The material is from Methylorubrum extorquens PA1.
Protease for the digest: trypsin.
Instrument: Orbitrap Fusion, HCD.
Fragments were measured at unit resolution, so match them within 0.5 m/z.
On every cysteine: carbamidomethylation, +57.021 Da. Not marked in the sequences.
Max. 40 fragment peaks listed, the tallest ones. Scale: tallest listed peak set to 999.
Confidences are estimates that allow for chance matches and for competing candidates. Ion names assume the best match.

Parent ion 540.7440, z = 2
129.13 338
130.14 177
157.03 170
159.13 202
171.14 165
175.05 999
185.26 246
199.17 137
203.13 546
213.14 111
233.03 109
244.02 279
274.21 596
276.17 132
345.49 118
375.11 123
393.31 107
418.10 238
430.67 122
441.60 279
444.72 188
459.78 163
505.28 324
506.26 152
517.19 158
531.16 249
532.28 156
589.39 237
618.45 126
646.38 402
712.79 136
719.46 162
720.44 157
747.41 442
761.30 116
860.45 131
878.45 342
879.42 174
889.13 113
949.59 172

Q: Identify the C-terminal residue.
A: R, arginine.

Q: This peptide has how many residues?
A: It contains 9 residues.

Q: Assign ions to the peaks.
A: y2 +VR = 274.21, y4 +QD = 517.19, y5 +E = 646.38, y6 +T = 747.41, y7 +M = 878.45, y8 +A = 949.59, b2 +MA = 203.13, y7-H2O = 860.45, a2 or y1 = 175.05, y7+i = 879.42

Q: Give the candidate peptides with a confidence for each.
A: MAMTEQDVR
Certainty: confident, 99%